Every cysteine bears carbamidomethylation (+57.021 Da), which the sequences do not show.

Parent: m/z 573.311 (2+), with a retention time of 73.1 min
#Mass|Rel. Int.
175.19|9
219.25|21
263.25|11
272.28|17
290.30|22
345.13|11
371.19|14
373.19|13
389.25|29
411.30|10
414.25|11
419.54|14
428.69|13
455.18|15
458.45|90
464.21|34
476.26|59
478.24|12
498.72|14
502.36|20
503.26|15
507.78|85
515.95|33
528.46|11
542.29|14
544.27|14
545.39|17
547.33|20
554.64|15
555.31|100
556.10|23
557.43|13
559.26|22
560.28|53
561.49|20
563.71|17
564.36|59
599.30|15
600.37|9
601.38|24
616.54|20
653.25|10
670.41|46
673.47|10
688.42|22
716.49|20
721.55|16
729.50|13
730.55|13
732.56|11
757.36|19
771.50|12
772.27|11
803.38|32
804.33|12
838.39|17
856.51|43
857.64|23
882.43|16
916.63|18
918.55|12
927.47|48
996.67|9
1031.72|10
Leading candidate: TALQNAASVASL
Reliability: firm, 99%
Mods: none
Molecular formula: C48H84N14O18
Intensity explained: 31%
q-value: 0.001
Source protein: Chaperonin GroEL 1 (groEL1, Q1D3Y5)
Taxon: Myxococcus xanthus
Measured neutral mass: 1144.607 Da
Termini: one end was not made by the enzyme
Peak labels:
y2	219.25
y3	290.30
y4	389.25
y5	476.26
y6	547.33
y8	732.56
b4	414.25
b5	528.46
b6	599.30
b7	670.41
b8	757.36
b9	856.51
b10	927.47
b9-H2O	838.39
p-H2O^2	564.36
b9 M+1	857.64

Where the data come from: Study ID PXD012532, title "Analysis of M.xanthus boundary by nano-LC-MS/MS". Material from Myxococcus xanthus DK 1622 was analysed. Conditions of this sample: strain: DK1622; material: colony cells from interaction zone; medium: CTT agar (1.5%); pairing: wild type with wild type (non-boundary); genotype: wild type. The protease here was trypsin. Spectra were acquired by CID fragmentation; the instrument was LTQ Orbitrap Velos. The fragment scans are low resolution (about ±0.5 m/z).